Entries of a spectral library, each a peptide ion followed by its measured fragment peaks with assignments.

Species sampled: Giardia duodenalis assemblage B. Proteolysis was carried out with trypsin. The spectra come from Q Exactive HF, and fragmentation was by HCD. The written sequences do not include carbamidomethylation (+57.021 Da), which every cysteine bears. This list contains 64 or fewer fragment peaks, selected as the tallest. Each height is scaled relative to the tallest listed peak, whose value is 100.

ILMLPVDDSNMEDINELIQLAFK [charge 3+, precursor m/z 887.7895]
197.128: 6% [int PV]
199.180: 34% [a2]
201.123: 12%
217.136: 12% [int LM-CO]
226.082: 10% [int NE-H2O]
227.151: 7%
227.175: 100% [b2]
228.134: 6% [int IN]
242.149: 17% [int IQ]
244.091: 21% [int NE]
244.168: 5%
245.131: 13% [int LM]
294.181: 37% [y2]
302.337: 23%
310.211: 7% [int LPV]
312.155: 13% [int PVD]
313.193: 21%
355.234: 10% [int LIQ]
357.176: 12% [int INE]
358.168: 7%
358.216: 80% [b3]
365.218: 33% [y3]
376.116: 7% [int MED]
427.178: 18% [int PVDD]
443.306: 9% [a4]
471.300: 21% [b4]
478.303: 25% [y4]
588.348: 8%
589.335: 13% [y5-NH3]
606.365: 35% [y5]
610.243: 5%
628.258: 13% [int PVDDSN]
667.421: 9% [b6]
719.443: 49% [y6]
737.334: 9%
759.291: 10%
782.447: 7% [b7]
809.390: 8%
832.529: 31% [y7]
898.449: 5%
915.413: 7%
947.477: 5%
961.560: 19%
969.500: 6%
984.497: 5% [b9]
1003.364: 37%
1058.578: 5% [y9-NH3]
1075.613: 48% [y9]
1080.533: 6% [b10-H2O]
1086.583: 6%
1087.531: 8%
1096.528: 8%
1098.526: 7%
1099.555: 6%
1116.445: 13%
1147.588: 5%
1155.576: 6%
1188.691: 8% [y10]
1303.726: 18% [y11]
1318.646: 9%
1359.525: 12%
1432.753: 10%
1472.579: 5%
1473.644: 15%
Confidence in the match: almost certain, 99%

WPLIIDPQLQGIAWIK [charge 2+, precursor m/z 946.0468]
130.065: 18%
130.086: 7% [y1-NH3]
133.076: 7%
136.076: 11%
147.113: 13% [y1]
155.081: 6%
159.092: 57% [imm(W)]
170.060: 20%
175.119: 10%
183.149: 15% [int PL-CO]
199.180: 11% [int LI-CO]
211.144: 44% [int PL]
215.139: 7%
226.118: 8% [int PQ]
227.175: 6% [int LI]
239.118: 14%
243.135: 8%
256.148: 17% [a2]
260.198: 16% [y2]
267.113: 7%
272.173: 8%
284.140: 21% [b2]
302.326: 11%
324.228: 40% [int PLI]
352.201: 19%
380.196: 11%
397.223: 70% [b3]
437.311: 13% [int PLII]
446.278: 11% [y3]
465.285: 9%
467.261: 8% [int PQLQ]
482.315: 20% [a4]
493.282: 9%
510.307: 26% [b4]
517.314: 21% [y4]
529.254: 8%
552.338: 19% [int PLIID]
595.397: 7% [a5]
623.389: 8% [b5]
631.352: 8%
637.366: 7% [int PQLQGI]
687.419: 16% [y6]
738.418: 27% [b6]
752.390: 7%
815.470: 9% [y7]
815.950: 7%
823.428: 7%
824.460: 10%
824.963: 23%
865.473: 6%
894.480: 8%
897.430: 6%
928.553: 7% [y8]
1066.583: 9%
1153.672: 100% [y10]
1261.677: 8% [b11]
1268.700: 34% [y11]
1279.703: 11%
1280.710: 17%
1381.782: 32% [y12]
1445.801: 6% [b13]
1494.867: 15% [y13]
1495.889: 10%
1607.939: 8% [y14]
Confidence in the match: almost certain, 99%

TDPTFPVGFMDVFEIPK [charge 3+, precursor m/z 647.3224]
136.075: 14%
147.113: 14% [y1]
169.134: 15% [int PV-CO]
171.076: 19%
171.113: 7% [int PT-CO]
175.120: 5%
177.102: 13% [int GF-CO]
181.097: 24% [int PT-H2O]
187.108: 7% [int DV-CO]
189.087: 18% [a2]
197.129: 11% [int PV]
199.107: 11% [int PT]
203.118: 5%
205.097: 8% [int GF]
215.103: 5% [int DV]
217.082: 22% [b2]
226.155: 14% [y2-H2O]
244.165: 100% [y2]
245.129: 5% [int FP]
247.075: 11% [int MD]
251.122: 6%
254.150: 10% [int PVG]
277.117: 20% [int FE]
296.125: 5% [b3-H2O]
302.317: 16%
302.359: 7%
314.133: 6% [b3]
328.164: 18% [int PTF-H2O]
346.176: 8% [int PTF]
357.250: 14% [y3]
362.171: 5% [int DVF]
373.223: 6%
376.183: 7% [int VFE]
390.203: 6% [int FEI]
397.171: 13% [b4-H2O]
401.221: 7%
415.181: 5% [b4]
443.232: 9%
470.230: 7%
486.287: 7% [y4]
491.214: 20% [int DVFE]
542.299: 8% [int PTFPV]
544.238: 22% [b5-H2O]
562.251: 25% [b5]
581.309: 8%
599.316: 10% [int PTFPVG]
617.287: 7%
622.254: 8%
633.358: 31% [y5]
659.302: 9% [b6]
676.347: 6%
732.427: 14% [y6]
742.353: 5%
746.389: 7%
747.380: 15%
797.382: 5% [b8-H2O]
815.387: 11% [b8]
847.458: 34% [y7]
931.498: 6%
978.495: 16% [y8]
992.446: 7%
994.502: 5%
1182.573: 12% [y10]
1378.693: 5% [y12]
Confidence in the match: almost certain, 99%